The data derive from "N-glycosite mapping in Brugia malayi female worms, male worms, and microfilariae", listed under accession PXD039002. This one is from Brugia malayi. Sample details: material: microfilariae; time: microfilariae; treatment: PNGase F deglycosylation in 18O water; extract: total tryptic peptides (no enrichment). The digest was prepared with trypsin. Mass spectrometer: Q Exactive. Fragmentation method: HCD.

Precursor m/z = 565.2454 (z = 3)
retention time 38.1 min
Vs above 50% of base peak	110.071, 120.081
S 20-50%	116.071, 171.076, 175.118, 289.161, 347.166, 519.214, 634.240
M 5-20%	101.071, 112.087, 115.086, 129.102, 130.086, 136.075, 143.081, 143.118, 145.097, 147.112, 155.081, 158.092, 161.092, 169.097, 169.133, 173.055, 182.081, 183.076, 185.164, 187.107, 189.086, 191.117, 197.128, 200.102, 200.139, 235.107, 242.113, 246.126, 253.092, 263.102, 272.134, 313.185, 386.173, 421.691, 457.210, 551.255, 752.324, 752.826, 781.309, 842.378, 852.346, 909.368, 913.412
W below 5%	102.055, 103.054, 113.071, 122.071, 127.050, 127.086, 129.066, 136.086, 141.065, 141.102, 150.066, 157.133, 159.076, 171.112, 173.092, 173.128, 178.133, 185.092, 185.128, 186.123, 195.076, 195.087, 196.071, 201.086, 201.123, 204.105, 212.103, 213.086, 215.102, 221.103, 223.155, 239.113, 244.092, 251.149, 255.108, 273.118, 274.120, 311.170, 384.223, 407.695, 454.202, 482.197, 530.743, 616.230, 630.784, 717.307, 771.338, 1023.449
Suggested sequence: KGEHDFGAAFDGDGDR (prob. 0.99)
Mods: none
Error: +0.9 ppm
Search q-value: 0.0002
Protein match: phosphoglucomutase (alpha-D-glucose-1,6-bisphosphate-dependent) (Bm13746, A0A1I9G399)
Position in protein: 287-302
Species: Brugia malayi
Precursor neutral mass: 1692.714 Da
Peak labels:
101.07: int(GA-CO)
102.06: Imm-E
110.07: Imm-H
112.09: Imm-R-NH3
115.09: int(AA-CO)
120.08: Imm-F
129.07: int(GA)
143.08: int(AA)
158.09: y1-NH3
169.10: b2-NH3
173.06: int(DG)
175.12: y1
186.12: b2
200.10: int(GAA)
235.11: int(DF-CO)
253.09: int(HD)
263.10: int(DF)
272.13: y2-H2O
273.12: y2-NH3
347.17: y3
386.17: b7²⁺
421.69: b8²⁺
457.21: b9²⁺
482.20: y10-NH3²⁺
519.21: y5
530.74: b10²⁺
616.23: y6-H2O
634.24: y6
771.34: b7
781.31: y7
842.38: b8
852.35: y8
913.41: b9